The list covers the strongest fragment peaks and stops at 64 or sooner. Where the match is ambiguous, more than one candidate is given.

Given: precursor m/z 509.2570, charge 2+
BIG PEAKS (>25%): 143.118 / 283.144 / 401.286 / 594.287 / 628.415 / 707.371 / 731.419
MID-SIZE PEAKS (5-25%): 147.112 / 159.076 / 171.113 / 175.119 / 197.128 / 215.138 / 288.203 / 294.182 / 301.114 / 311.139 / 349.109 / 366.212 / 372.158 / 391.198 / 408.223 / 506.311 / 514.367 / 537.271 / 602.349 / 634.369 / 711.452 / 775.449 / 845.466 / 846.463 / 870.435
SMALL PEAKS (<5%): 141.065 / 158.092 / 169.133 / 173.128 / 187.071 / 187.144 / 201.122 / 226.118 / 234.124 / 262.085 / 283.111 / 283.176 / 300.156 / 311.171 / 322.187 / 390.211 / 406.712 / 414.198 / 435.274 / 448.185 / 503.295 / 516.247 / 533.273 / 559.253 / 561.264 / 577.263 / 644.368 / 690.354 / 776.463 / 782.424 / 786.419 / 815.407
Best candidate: FYLGENFK, 99%
Modifications: none
Molecular formula: C50H68N10O13
Calculated monoisotopic mass: 1016.4967 Da
Mass error: +2.7 ppm
Cleavages seen: 7 of 7
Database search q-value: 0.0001
Measured neutral mass: 1016.499 Da
Order not shown by the fragments: none
What each peak is: 147.112 = y1, 294.182 = y2, 408.223 = y3, 537.271 = y4, 594.287 = y5, 707.371 = y6, 870.435 = y7, 311.139 = b2, 390.211 = y3-H2O, 391.198 = y3-NH3, 577.263 = y5-NH3, 283.144 = a2, 143.118 = internal-LG-CO, 159.076 = internal-GE-CO, 171.113 = internal-LG, 187.071 = internal-GE, 300.156 = internal-LGE, 301.114 = internal-GEN, 414.198 = internal-LGEN, 448.185 = internal-GENF
Likely interfering peptide: ELM[+15.9949]NLILR, 2+, precursor 509.29. Ions: 175.119 = y1, 288.203 = y2, 401.286 = y3, 514.367 = y4, 628.415 = y5, 775.449 = y6

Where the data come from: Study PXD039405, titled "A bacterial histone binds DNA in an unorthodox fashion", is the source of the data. Recorded for this sample: organism: Bdellovibrio bacteriovorus; material: cells; extract: whole cell extract; method: Q Exactive, HCD, 120 min gradient. Enzyme used for proteolysis: trypsin. The spectra were recorded with HCD fragmentation.